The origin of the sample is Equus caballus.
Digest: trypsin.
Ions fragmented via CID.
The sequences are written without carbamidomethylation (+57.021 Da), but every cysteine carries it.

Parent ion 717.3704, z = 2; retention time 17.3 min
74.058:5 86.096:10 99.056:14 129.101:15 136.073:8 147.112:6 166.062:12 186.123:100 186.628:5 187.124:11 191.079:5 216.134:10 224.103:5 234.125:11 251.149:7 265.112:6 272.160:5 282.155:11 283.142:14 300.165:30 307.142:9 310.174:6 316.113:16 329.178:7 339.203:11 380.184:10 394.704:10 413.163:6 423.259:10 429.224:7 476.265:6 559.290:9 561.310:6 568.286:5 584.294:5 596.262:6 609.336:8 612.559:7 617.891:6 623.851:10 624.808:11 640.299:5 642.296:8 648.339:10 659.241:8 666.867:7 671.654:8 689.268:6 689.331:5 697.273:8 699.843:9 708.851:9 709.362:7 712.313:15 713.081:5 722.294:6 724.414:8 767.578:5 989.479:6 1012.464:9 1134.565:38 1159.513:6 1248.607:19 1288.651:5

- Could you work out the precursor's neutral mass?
  1432.726 Da. Working: subtract the proton mass 1.00728 from the m/z, then multiply by 2.

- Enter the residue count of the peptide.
  The peptide has 13 residues.

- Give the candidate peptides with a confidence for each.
  GKNPDEALADIYK [99%]

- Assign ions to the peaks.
  immonium L/I	86.096
y(1)-H2O	129.101
immonium Y	136.073
y(1)	147.112
b(2)	186.123
b(3)-H2O	282.155
b(3)-NH3	283.142
b(3)	300.165
y(2)	310.174
DEA internal	316.113
PDEA internal	413.163
y(3)	423.259
y(11)++	624.808
prec-NH3++	708.851
y(10)	1134.565
y(11)	1248.607

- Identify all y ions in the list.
  y1, y2, y3, y10 and y11.

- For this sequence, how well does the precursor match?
  The expected m/z is 717.3672, making the error +4.5 ppm.

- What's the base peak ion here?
  The signal at m/z 186.123 is annotated b(2): the first 2 residues (GK), charge 1+.